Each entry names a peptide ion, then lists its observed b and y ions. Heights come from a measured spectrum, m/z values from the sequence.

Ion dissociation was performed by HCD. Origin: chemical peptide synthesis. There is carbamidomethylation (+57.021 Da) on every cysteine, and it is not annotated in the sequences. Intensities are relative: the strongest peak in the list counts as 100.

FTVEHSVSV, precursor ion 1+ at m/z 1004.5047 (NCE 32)
205.118, int 5 [y2];
249.123, int 7 [b2];
477.234, int 17 [b4];
528.278, int 62 [y5];
614.293, int 77 [b5];
657.320, int 16 [y6];
701.325, int 100 [b6];
756.389, int 10 [y7];
800.394, int 31 [b7];
887.426, int 25 [b8]

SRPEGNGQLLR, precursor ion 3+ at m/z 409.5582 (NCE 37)
175.119, int 100 [y1];
201.147, int 1 [y3++];
235.622, int 2 [b4++];
244.140, int 54 [b2];
264.132, int 2 [b5++];
288.203, int 95 [y2];
321.154, int 1 [b6++];
341.193, int 5 [b3];
349.664, int 4 [b7++];
401.287, int 97 [y3];
470.236, int 34 [b4];
527.257, int 30 [b5];
529.346, int 13 [y4];
586.367, int 18 [y5];
641.300, int 12 [b6];
698.322, int 36 [b7];
700.410, int 2 [y6];
757.432, int 1 [y7];
826.380, int 3 [b8]

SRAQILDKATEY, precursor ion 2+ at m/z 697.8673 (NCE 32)
182.081, int 12 [y1];
311.124, int 9 [y2];
315.178, int 8 [b3];
335.206, int 1 [b6++];
392.719, int 2 [b7++];
412.171, int 9 [y3];
443.236, int 23 [b4];
456.767, int 4 [b8++];
483.209, int 3 [y4];
492.285, int 59 [b9++];
542.809, int 38 [b10++];
556.320, int 50 [b5];
607.330, int 40 [b11++];
611.304, int 10 [y5];
669.404, int 69 [b6];
726.330, int 5 [y6];
784.431, int 100 [b7];
839.415, int 3 [y7];
912.526, int 37 [b8];
952.499, int 1 [y8];
983.563, int 26 [b9];
1084.611, int 6 [b10];
1151.594, int 1 [y10];
1213.654, int 1 [b11]

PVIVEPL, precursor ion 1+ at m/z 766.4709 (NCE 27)
132.102, int 2 [y1];
197.128, int 9 [b2];
229.155, int 6 [y2];
310.213, int 10 [b3];
457.266, int 100 [y4];
570.350, int 20 [y5];
635.376, int 18 [b6]

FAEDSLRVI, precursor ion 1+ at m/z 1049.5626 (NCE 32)
219.113, int 8 [b2];
387.271, int 6 [y3];
463.182, int 7 [b4];
500.355, int 5 [y4];
550.214, int 4 [b5];
587.388, int 100 [y5];
702.414, int 22 [y6];
819.400, int 36 [b7];
902.494, int 4 [y8];
918.468, int 10 [b8]